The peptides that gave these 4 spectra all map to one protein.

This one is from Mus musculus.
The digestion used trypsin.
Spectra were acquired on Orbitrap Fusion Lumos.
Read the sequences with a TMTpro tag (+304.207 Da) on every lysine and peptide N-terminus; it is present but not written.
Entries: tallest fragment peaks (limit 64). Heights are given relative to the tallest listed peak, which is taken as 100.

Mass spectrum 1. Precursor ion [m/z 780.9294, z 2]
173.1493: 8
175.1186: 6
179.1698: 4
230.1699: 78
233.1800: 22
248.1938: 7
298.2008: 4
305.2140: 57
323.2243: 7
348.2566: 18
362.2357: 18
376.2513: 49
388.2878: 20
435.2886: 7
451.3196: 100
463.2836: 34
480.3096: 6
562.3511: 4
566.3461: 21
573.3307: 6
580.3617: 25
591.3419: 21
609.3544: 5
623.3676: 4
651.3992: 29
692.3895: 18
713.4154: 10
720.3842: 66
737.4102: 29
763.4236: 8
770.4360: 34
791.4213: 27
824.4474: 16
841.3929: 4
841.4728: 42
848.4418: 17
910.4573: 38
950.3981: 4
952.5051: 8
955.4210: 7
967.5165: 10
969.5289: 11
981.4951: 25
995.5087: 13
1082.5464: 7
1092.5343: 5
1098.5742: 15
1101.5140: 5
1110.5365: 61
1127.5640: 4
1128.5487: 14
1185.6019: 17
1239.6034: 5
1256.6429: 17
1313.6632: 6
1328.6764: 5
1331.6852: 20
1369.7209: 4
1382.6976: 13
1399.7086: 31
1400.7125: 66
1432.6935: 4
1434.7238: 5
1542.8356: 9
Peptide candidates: {"GTEQAGFDK": "99%"}
Labelled peaks:
mz,ion
305.2140,tag ion
362.2357,b1
435.2886,a2
451.3196,y1
463.2836,b2
566.3461,y2
692.3895,a4
713.4154,y3
720.3842,b4
763.4236,a5
770.4360,y4
791.4213,b5
824.4474,y5-NH3
841.4728,y5
848.4418,b6
952.5051,y6-NH3
967.5165,a7
969.5289,y6
995.5087,b7
1082.5464,a8
1092.5343,b8-H2O
1098.5742,y7
1110.5365,b8

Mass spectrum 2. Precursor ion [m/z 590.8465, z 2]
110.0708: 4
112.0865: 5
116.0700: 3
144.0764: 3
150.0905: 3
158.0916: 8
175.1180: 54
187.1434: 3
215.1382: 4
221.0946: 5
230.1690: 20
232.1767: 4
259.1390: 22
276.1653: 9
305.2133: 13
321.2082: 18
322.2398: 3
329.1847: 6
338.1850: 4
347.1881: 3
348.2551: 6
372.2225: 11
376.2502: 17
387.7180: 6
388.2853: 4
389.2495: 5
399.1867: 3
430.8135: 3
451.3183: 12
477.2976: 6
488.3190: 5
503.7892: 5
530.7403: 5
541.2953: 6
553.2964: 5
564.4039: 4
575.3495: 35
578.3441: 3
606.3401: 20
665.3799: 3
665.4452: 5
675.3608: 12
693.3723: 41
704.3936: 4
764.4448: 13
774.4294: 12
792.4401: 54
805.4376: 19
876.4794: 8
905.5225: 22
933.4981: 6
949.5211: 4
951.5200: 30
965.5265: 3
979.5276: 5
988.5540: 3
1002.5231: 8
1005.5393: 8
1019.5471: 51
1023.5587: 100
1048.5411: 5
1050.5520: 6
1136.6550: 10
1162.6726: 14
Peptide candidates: {"ATESVITR": "99%"}
Labelled peaks:
mz,ion
112.0865,immonium R-NH3
158.0916,y1-NH3
175.1180,y1
187.1434,int IT-CO
215.1382,int IT
259.1390,y2-NH3
276.1653,y2
305.2133,tag ion
348.2551,a1
372.2225,y3-NH3
376.2502,b1
389.2495,y3
477.2976,b2
488.3190,y4
575.3495,y5
578.3441,a3
606.3401,b3
665.3799,a4
675.3608,b4-H2O
693.3723,b4
704.3936,y6
764.4448,a5
774.4294,b5-H2O
792.4401,b5
805.4376,y7
905.5225,b6
988.5540,b7-H2O

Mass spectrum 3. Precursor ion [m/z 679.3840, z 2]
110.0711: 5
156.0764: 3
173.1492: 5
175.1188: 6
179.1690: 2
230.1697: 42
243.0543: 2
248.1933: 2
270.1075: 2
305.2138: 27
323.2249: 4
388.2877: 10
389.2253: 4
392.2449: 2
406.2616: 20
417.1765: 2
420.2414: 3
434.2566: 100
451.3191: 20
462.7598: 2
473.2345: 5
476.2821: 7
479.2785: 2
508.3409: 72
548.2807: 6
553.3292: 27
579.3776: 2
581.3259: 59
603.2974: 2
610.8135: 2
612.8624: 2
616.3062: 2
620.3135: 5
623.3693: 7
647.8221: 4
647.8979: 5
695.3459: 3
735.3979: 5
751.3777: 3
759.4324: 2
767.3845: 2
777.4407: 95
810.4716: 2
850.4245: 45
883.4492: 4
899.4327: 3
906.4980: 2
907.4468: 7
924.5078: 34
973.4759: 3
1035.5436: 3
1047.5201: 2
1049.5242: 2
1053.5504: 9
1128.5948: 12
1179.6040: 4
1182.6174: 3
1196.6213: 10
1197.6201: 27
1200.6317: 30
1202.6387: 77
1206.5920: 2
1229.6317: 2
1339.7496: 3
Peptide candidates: {"EFPGDGK": "95%"}
Labelled peaks:
mz,ion
270.1075,int PGD
305.2138,tag ion
389.2253,y5^2
406.2616,a1
417.1765,int FPGD
434.2566,b1
451.3191,y1
462.7598,y6^2
508.3409,y2
553.3292,a2
581.3259,b2
623.3693,y3
735.3979,b4
759.4324,y5-H2O
777.4407,y5
850.4245,b5
906.4980,y6-H2O
907.4468,b6
924.5078,y6

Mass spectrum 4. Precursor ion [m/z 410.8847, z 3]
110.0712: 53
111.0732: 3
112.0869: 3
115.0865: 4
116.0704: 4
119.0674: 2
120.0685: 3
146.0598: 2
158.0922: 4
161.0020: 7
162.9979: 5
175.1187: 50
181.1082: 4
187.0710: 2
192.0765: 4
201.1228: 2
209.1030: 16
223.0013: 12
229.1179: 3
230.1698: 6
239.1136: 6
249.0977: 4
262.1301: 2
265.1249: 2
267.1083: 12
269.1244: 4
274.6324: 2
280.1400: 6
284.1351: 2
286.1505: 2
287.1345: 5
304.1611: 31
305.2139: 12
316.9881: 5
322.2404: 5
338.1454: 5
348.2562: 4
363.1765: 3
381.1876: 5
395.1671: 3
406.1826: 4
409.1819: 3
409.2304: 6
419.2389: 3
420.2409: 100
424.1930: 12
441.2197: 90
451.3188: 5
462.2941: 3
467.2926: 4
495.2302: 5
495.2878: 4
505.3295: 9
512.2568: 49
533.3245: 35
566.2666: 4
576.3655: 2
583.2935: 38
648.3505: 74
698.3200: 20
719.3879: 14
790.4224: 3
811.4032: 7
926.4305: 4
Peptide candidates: {"DLDAAHER": "99%"}
Labelled peaks:
mz,ion
110.0712,immonium H
111.0732,immonium H+i
112.0869,immonium R-NH3
158.0922,y1-NH3
175.1187,y1
181.1082,int AH-CO
187.0710,int DA
201.1228,int LD-CO
209.1030,int AH
229.1179,int LD
239.1136,int HE-CO
249.0977,int HE-H2O
267.1083,int HE
280.1400,int AAH
286.1505,y2-H2O
287.1345,y2-NH3
304.1611,y2
305.2139,tag ion
338.1454,int AHE
395.1671,int DAAH
409.1819,int AAHE
420.2409,b1
424.1930,y3-NH3
441.2197,y3
495.2302,y4-NH3
505.3295,a2
512.2568,y4
533.3245,b2
566.2666,y5-NH3
583.2935,y5
648.3505,b3
698.3200,y6
719.3879,b4
790.4224,b5
811.4032,y7

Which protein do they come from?
Synemin (Synm, Q70IV5).